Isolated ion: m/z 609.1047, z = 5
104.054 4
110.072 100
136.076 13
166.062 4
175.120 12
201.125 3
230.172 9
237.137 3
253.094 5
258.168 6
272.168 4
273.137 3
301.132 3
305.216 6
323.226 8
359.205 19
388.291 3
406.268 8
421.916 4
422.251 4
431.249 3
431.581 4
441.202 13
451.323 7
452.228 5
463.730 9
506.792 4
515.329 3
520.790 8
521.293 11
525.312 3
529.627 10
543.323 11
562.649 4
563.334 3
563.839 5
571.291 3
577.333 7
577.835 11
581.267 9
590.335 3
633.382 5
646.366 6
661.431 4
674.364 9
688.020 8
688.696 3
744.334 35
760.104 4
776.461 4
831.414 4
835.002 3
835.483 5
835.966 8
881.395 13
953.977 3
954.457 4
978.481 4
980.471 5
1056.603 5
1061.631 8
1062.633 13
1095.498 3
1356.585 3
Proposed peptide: [TMTpro]-THMHDLK[TMTpro]DVTC[Carbamidomethyl]DVHYENYR (very high)
PTMs: a TMTpro tag on the N-terminus, a TMTpro tag on K7 and carbamidomethylation on C11 | Theoretical neutral mass: 3040.4781 Da | Intensity explained: 61% | Bond coverage: 13 of 18 | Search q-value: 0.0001 | Measured neutral mass: 3040.487 Da | Order not fixed by the main ion series: H4-D5, L6-D8, T10-C11, N17-Y18
Assignments: 110.072 [imm(H)], 744.334 [y5], 136.076 [imm(Y)], 441.202 [y6^2+], 881.395 [y6], 175.120 [y1], 543.323 [b2], 529.627 [b8^3+], 463.730 [b5^2+], 674.364 [b3], 581.267 [y4], 688.020 [b12^3+], 406.268 [b1], 305.216 [whole tag], 646.366 [a3], 253.094 [internal-HD], 452.228 [y3], 980.471 [y7], 272.168 [b2^2+], 104.054 [imm(M)], 562.649 [b9^3+], 237.137 [internal-VH], 273.137 [internal-HY-CO], 1356.585 [y10], 515.329 [a2], 201.125 [internal-VT], 1095.498 [y8], 301.132 [internal-HY], 525.312 [b2-H2O]

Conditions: Sample species: Mus musculus. Sample details: material: medial prefrontal cortex. Digestion was done with trypsin. MS/MS acquired on Orbitrap Fusion Lumos.